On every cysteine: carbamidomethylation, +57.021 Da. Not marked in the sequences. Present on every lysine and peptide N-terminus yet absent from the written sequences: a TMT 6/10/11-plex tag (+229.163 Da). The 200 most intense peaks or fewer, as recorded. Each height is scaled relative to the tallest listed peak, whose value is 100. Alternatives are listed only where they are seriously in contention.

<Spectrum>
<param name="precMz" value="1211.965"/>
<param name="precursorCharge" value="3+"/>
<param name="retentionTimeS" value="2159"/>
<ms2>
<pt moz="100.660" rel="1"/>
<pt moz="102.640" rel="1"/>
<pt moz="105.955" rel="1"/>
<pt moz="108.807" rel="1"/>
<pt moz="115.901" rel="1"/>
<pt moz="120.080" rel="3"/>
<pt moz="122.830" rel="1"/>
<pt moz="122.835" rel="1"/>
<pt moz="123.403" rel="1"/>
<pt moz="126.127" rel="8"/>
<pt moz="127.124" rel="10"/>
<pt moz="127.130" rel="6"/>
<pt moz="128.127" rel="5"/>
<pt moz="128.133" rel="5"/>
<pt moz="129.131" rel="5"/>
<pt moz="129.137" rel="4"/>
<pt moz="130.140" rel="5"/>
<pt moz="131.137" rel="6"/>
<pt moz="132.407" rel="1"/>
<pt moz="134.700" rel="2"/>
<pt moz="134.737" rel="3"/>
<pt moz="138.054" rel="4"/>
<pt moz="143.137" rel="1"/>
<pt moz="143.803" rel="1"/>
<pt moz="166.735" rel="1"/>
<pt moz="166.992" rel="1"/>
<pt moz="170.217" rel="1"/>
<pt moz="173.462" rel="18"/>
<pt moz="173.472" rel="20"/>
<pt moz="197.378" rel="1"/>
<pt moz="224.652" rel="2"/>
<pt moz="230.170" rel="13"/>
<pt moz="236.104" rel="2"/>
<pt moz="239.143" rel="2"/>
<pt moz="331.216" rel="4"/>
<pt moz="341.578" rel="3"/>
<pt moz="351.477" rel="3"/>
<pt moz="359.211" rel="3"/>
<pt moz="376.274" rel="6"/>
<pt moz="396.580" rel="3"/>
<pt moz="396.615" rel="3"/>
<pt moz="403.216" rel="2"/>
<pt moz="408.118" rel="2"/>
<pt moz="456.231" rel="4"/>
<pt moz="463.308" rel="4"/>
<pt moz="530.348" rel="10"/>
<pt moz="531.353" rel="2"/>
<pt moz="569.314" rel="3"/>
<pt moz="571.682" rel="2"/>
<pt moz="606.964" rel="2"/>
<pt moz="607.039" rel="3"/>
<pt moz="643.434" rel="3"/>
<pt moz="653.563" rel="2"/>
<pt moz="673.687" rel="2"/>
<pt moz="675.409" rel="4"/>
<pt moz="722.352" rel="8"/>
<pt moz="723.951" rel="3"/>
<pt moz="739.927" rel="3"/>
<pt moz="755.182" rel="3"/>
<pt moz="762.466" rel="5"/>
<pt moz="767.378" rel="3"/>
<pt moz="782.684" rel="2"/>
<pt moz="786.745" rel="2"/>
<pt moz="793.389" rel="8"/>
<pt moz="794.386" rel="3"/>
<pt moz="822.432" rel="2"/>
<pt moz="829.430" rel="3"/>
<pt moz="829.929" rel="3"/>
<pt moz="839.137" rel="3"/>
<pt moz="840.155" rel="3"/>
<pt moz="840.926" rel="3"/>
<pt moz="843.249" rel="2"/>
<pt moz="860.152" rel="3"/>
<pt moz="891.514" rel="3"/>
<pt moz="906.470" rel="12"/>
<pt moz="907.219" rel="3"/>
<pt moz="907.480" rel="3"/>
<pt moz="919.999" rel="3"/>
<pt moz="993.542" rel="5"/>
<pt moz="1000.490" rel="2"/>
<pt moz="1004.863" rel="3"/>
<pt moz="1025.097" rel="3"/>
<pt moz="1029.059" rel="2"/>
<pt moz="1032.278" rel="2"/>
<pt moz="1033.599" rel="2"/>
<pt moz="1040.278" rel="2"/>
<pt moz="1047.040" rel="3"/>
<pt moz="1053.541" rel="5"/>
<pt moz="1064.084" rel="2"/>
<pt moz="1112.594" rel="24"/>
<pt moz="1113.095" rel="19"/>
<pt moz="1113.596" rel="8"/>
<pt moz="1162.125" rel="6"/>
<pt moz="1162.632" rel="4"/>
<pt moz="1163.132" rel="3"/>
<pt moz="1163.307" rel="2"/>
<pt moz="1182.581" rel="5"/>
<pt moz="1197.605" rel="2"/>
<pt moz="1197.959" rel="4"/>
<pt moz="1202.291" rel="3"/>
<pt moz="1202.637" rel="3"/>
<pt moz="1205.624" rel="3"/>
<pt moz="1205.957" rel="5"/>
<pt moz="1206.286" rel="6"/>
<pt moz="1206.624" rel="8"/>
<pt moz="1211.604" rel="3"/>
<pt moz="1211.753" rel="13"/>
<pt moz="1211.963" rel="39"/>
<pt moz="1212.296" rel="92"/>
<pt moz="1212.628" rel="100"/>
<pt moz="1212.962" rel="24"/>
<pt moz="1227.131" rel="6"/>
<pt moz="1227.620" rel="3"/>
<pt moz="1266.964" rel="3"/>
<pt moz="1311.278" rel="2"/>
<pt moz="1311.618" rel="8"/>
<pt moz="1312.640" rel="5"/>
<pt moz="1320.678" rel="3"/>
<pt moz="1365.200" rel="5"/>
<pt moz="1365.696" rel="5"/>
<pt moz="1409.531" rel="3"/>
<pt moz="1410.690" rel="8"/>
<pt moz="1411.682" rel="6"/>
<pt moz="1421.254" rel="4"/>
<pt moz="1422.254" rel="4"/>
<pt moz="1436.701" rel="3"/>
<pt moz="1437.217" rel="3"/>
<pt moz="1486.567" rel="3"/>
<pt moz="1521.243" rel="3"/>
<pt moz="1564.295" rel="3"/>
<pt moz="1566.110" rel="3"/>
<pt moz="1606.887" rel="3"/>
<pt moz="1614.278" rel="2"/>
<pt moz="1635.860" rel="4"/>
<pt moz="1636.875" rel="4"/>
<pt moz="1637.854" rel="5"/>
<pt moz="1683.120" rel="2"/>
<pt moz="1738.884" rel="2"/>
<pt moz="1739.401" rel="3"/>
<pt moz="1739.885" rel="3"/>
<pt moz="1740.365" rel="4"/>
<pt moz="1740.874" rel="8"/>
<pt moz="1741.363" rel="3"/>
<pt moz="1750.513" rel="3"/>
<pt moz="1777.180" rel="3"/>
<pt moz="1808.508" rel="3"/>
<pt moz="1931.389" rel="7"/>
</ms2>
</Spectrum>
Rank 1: ESFEALFEEVPAAFTEEEKTEWLSK
Match confidence: almost certain, 99%
Next best: nothing close
Chemical formula: C159[13C]12H256N31[15N]3O52
Matched intensity: 59%
Bond coverage: 14 of 24
Species: Chaetomium thermophilum
Residues the ladder does not order: S2-E4, P11-E17, K19-T20, W22-L23
Interpreted peaks:
- 120.080: imm(F)
- 126.127: tag reporter
- 127.124: tag reporter
- 127.130: tag reporter
- 128.127: tag reporter
- 128.133: tag reporter
- 129.131: tag reporter
- 129.137: tag reporter
- 130.140: tag reporter
- 131.137: tag reporter
- 230.170: whole tag
- 331.216: a1
- 359.211: b1
- 376.274: y1
- 463.308: y2
- 675.409: y7^2
- 722.352: b4
- 739.927: y8^2
- 762.466: y4
- 793.389: b5
- 794.386: b5 M+1
- 891.514: y5
- 906.470: b6
- 907.480: b6 M+1
- 1053.541: b7
- 1112.594: y15^2
- 1113.095: y15^2 M+1
- 1113.596: y15^2 M+2
- 1162.125: y16^2
- 1162.632: y16^2 M+1
- 1163.132: y16^2 M+2
- 1182.581: b8
- 1211.963: precursor^3
- 1212.296: precursor^3 M+1
- 1212.628: precursor^3 M+2
- 1212.962: precursor^3 M+3
- 1311.618: b9
- 1410.690: b10
- 1411.682: b10 M+1
- 1421.254: y20^2
- 1436.701: b21^2
- 1521.243: b22-NH3^2

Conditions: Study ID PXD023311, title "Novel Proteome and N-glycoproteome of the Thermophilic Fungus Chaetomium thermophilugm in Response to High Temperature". Organism: Thermochaetoides thermophila. The study asks how the thermophilic fungus Chaetomium thermophilum adapts to high temperature. Mycelia grown for 3 days at the minimum, optimum and maximum growth temperatures (30, 50 and 55 °C) were compared by TMT-labelled quantitative proteomics and HILIC-enriched N-glycoproteomics. Recorded for this sample: strain: CGMCC 3.17990; material: mycelium; medium: CCM medium; time: 3 days growth; temperature: 30, 50 and 55 °C mixed in one TMT set; fraction: 13. Digestion protease: trypsin. Spectra from Q Exactive Plus, fragmentation method HCD.